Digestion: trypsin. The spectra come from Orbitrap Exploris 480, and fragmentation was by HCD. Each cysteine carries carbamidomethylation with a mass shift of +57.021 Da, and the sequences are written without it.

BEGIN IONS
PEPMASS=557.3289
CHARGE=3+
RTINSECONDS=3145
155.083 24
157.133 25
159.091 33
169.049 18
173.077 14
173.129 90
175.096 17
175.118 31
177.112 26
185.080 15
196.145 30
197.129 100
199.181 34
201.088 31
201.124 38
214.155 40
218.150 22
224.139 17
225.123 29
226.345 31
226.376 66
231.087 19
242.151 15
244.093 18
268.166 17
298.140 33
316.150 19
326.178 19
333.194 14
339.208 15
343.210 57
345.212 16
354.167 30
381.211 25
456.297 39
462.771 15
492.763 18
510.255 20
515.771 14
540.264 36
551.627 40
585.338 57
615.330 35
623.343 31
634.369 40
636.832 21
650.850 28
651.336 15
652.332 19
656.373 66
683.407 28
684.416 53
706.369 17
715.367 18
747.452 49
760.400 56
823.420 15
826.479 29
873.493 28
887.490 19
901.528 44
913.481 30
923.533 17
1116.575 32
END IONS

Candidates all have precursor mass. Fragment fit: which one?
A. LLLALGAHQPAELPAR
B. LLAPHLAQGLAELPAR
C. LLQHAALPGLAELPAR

The answer is C. How many b and y ions match? 5 for A, 7 for B and 10 for C.

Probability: 99%
Ion assignments: 175.12 [y1]; 343.21 [y3]; 456.30 [y4]; 585.34 [y5]; 656.37 [y6]; 826.48 [y8]; 923.53 [y9]; 634.37 [b6]; 747.45 [b7]; 901.53 [b9]; 199.18 [a2]; 242.15 [internal GLA]; 268.17 [internal LPG]